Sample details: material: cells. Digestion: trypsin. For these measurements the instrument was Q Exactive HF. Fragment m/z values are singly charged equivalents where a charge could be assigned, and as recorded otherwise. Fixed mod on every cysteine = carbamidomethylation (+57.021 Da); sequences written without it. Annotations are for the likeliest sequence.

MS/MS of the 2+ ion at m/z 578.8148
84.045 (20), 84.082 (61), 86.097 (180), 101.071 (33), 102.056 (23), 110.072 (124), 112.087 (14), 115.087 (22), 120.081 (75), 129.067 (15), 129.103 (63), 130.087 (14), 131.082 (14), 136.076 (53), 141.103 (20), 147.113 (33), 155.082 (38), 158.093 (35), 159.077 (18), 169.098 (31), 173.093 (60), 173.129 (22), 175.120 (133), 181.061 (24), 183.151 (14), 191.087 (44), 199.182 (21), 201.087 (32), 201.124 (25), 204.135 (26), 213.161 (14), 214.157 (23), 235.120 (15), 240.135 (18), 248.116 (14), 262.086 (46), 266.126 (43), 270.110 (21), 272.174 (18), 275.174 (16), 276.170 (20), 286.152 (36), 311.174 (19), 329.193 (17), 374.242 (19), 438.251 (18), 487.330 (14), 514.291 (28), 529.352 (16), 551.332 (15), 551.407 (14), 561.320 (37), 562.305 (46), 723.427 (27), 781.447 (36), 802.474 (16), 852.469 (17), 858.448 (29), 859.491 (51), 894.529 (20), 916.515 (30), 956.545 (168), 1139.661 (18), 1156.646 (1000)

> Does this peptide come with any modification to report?
No.

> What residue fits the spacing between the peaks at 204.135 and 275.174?
Peak-to-peak difference 71.039; matches alanine (A), residue mass 71.037.

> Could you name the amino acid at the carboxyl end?
K = lysine.

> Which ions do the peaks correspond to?
84.045: imm E-H2O; 84.082: imm K-NH3; 86.097: imm L/I; 102.056: imm E; 129.103: y1-H2O; 130.087: y1-NH3; 147.113: y1; 173.093: a2; 201.087: b2; 204.135: y2; 275.174: y3; 374.242: y4; 487.330: y5; 802.474: y8; 859.491: y9; 956.545: y10

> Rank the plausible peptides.
AEPGDTVIVAGK
Reliability: 0.99

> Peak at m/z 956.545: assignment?
The peak at m/z 956.545 comes from y10, that is, the last 10 residues (PGDTVIVAGK), charge 1+.

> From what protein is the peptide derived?
UDP-N-acetylmuramoyl-L-alanyl-D-glutamate--2,6-diaminopimelate ligase (murE, A0ABY3ZAI1), residues 521 to 532.

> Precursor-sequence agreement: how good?
theoretical_mz=578.8141; error=+1.3 ppm.